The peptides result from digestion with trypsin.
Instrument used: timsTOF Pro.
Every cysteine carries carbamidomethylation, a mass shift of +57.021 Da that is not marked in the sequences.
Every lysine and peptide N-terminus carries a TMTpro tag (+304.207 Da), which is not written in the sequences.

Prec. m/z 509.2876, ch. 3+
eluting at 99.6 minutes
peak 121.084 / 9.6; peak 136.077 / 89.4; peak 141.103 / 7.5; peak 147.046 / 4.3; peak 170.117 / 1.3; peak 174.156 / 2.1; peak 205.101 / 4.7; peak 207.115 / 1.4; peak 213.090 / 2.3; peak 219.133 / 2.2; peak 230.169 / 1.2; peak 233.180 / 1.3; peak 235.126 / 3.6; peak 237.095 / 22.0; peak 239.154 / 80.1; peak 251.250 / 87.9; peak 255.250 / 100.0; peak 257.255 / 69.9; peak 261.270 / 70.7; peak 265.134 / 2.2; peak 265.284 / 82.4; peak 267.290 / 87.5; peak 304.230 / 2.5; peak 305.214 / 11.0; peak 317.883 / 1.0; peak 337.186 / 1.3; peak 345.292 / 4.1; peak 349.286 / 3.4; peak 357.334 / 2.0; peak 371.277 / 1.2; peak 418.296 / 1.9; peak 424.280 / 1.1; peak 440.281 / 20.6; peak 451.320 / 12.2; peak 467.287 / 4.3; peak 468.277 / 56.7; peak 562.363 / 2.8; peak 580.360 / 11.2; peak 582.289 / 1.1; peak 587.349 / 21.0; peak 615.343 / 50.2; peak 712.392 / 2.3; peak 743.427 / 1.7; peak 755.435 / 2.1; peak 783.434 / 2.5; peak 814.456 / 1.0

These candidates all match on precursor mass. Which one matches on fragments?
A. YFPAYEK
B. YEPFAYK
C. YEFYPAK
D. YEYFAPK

YFPAYEK, labeled A.

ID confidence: confident
Matched peaks: y1 451.320, y2 580.360, y3 743.427, y4 814.456, b1 468.277, b2 615.343, b3 712.392, b4 783.434, a1 440.281, a2 587.349, a4 755.435, immonium Y 136.077, intact tag 305.214